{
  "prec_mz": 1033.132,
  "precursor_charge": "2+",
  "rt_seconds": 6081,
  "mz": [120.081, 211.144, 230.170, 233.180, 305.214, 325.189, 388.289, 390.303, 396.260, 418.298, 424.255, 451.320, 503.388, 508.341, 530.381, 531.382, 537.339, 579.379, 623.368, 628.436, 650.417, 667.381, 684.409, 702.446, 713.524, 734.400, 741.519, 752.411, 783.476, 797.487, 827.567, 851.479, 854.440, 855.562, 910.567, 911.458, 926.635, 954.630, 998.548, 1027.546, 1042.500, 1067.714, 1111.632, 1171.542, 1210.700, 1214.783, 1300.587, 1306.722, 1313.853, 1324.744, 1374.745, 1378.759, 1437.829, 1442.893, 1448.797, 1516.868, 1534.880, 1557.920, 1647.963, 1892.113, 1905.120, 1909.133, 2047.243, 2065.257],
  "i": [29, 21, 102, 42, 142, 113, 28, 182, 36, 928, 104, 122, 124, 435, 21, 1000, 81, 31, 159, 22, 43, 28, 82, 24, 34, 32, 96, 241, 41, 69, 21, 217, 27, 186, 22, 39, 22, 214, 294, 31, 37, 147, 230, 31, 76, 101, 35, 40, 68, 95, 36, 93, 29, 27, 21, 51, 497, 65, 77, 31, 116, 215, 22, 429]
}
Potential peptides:
* (tmtpro)-LIPLNVLFVEDGK(tmtpro) | high, 99%
Modified residues: a TMTpro tag on the N-terminus and a TMTpro tag on K13 | Elemental formula: C85[13C]14H163N17[15N]4O25 | Explained intensity: 85% | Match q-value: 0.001 | Protein's organism: Rattus norvegicus | Termini: one end was not made by the enzyme | Order not shown by the fragments: none
Peaks accounted for: immonium F at 120.081; internal IP at 211.144; cleaved tag at 305.214; internal PLN at 325.189; a(1) at 390.303; b(1) at 418.298; internal PLNV at 424.255; y(1) at 451.320; a(2) at 503.388; y(2) at 508.341; b(2) at 531.382; internal PLNVL at 537.339; y(3) at 623.368; b(3) at 628.436; internal PLNVLF at 684.409; a(4) at 713.524; y(4)-H2O at 734.400; b(4) at 741.519; y(4) at 752.411; a(5) at 827.567; y(5) at 851.479; b(5) at 855.562; a(6) at 926.635; b(6) at 954.630; y(6) at 998.548; b(7) at 1067.714; y(7) at 1111.632; y(8) at 1210.700; b(8) at 1214.783; y(9)-H2O at 1306.722; b(9) at 1313.853; y(9) at 1324.744; y(10) at 1437.829; b(10) at 1442.893; y(11)-H2O at 1516.868; y(11) at 1534.880; b(11) at 1557.920; y(12) at 1647.963; parent at 2065.257

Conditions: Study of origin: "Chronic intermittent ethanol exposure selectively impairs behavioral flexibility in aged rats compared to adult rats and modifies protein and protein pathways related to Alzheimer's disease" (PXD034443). Species: Rattus norvegicus. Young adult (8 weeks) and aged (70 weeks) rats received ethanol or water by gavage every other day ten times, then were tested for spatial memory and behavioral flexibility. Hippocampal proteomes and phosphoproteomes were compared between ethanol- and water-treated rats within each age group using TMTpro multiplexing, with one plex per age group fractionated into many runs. Conditions of this sample: material: hippocampus; time: young adult (8 weeks old at start); tmt mix: ethanol gavage and water gavage rats; fraction: 21. The protease used was trypsin. Data were collected on Q Exactive HF.